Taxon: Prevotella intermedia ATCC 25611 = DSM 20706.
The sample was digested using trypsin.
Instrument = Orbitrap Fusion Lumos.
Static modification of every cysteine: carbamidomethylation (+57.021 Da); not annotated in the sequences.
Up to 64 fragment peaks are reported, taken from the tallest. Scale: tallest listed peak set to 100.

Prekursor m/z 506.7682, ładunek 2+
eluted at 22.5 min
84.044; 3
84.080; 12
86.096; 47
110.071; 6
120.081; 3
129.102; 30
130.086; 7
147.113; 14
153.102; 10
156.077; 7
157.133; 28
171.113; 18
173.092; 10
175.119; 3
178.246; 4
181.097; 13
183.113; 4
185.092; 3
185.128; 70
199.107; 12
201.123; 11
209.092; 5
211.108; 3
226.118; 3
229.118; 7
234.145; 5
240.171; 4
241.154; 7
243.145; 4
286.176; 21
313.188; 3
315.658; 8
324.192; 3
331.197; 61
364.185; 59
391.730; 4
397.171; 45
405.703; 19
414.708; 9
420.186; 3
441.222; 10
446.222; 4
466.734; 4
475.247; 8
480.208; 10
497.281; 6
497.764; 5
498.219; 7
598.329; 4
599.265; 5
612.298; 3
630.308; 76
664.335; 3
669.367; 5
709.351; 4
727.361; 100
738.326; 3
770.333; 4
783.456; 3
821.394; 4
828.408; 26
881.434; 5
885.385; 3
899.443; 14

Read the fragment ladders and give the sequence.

The uncharged mass of the precursor at m/z 506.7682 (2+) is 1011.522 Da.

y series, read from the C-terminus, starting from water plus a proton (19.018):
y1 147.113: +128.095 = K
y2 234.145: +87.032 = S
y3 331.197: +97.052 = P
y4 446.222: +115.025 = D
y6 630.308: +184.086 = a gap (could be P + S, in either order)
y7 727.361: +97.053 = P
y8 828.408: +101.047 = T
y9 899.443: +71.035 = A
From the final y ion to the whole peptide (MH+): 113.09 = L/I

b ions read from the N-terminal end; the starting point is a proton (1.007):
b2 185.128: +184.121 = a gap (could be A + L/I, in either order)
b3 286.176: +101.048 = T

These steps get as far as LATP[184.086]DPSK, leaving the gaps open. Read L as L or I.

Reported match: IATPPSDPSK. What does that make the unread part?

PS weighs 184.085, for the gap of 184.086.
Calculated mass 1011.524 Da; observed 1011.522 Da.

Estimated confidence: near certain
Identified fragments: 147.113 (y1), 234.145 (y2), 331.197 (y3), 446.222 (y4), 630.308 (y6), 315.658 (y6^2+), 727.361 (y7), 364.185 (y7^2+), 828.408 (y8), 414.708 (y8^2+), 899.443 (y9), 185.128 (b2), 286.176 (b3), 129.102 (y1-H2O), 130.086 (y1-NH3), 313.188 (y3-H2O), 612.298 (y6-H2O), 709.351 (y7-H2O), 405.703 (y8-H2O^2+), 881.434 (y9-H2O), 441.222 (y9-H2O^2+), 664.335 (b7-H2O), 157.133 (a2), 497.764 (parent-H2O^2+), 171.113 (int. TP-CO), 173.092 (int. AT), 181.097 (int. TP-H2O), 185.092 (int. PS), 199.107 (int. TP), 397.171 (int. PPSD), 84.080 (Imm-K-NH3), 86.096 (Imm-L/I)